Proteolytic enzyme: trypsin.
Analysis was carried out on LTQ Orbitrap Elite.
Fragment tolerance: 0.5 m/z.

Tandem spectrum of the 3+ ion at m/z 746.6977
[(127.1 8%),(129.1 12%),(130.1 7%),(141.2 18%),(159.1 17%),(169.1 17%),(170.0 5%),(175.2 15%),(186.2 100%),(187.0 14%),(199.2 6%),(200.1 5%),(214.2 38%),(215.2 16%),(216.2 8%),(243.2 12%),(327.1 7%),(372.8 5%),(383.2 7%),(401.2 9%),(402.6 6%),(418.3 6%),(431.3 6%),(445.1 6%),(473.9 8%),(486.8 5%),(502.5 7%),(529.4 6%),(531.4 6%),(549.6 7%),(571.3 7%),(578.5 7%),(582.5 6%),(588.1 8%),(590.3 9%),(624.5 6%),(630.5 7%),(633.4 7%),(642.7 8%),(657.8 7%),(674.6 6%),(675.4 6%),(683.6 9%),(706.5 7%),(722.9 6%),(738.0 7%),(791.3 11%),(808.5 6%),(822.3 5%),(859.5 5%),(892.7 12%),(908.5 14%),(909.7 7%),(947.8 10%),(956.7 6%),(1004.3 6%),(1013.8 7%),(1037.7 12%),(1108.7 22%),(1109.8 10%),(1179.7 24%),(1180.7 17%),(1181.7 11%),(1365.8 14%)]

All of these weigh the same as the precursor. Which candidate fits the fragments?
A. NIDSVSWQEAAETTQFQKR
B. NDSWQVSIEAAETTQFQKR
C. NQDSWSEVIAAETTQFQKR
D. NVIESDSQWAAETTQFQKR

Final answer: D, NVIESDSQWAAETTQFQKR.

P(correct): 99%
Assignments: y1+ at 175.2, y3+ at 431.3, y4+ at 578.5, y5+ at 706.5, y7+ at 908.5, y8+ at 1037.7, y9+ at 1108.7, y10+ at 1179.7, y10++ at 590.3, y11+ at 1365.8, y11++ at 683.6, y13++ at 791.3, y16++ at 956.7, b2+ at 214.2, b3+ at 327.1, a2+ at 186.2, Imm-W at 159.1, y7+ isotope at 909.7, y9+ isotope at 1109.8, y10+ isotope at 1180.7